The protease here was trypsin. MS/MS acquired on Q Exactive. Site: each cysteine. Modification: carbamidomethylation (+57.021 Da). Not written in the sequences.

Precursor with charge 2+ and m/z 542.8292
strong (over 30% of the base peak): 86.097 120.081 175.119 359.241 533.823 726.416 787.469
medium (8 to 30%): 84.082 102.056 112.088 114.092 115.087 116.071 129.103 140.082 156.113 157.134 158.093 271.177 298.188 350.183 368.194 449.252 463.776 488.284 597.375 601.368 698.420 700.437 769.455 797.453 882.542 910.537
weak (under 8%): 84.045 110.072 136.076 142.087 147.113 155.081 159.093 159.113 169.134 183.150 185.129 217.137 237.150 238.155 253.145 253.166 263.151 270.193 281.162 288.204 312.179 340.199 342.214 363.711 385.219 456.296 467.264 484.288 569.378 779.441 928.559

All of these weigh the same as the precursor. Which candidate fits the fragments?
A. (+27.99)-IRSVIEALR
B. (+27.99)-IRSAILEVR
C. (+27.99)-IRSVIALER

A; (+27.99)-IRSVIEALR.

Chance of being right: 0.90
Annotated peaks:
  84.05 immonium E-H2O
  86.10 immonium L/I
  102.06 immonium E
  112.09 immonium R-NH3
  114.09 a1
  142.09 b1
  157.13 internal AL-CO
  158.09 y1-NH3
  175.12 y1
  185.13 internal AL
  270.19 a2
  271.18 y2-NH3
  281.16 b2-NH3
  288.20 y2
  298.19 b2
  342.21 y3-NH3
  359.24 y3
  363.71 b6 2+
  368.19 b3-NH3
  385.22 b3
  456.30 a4
  463.78 y8-NH3 2+
  467.26 b4-NH3
  484.29 b4
  488.28 y4
  533.82 prec-H2O 2+
  569.38 a5
  597.38 b5
  601.37 y5
  698.42 a6
  700.44 y6
  726.42 b6
  769.46 y7-H2O
  779.44 b7-H2O
  787.47 y7
  797.45 b7
  882.54 a8
  910.54 b8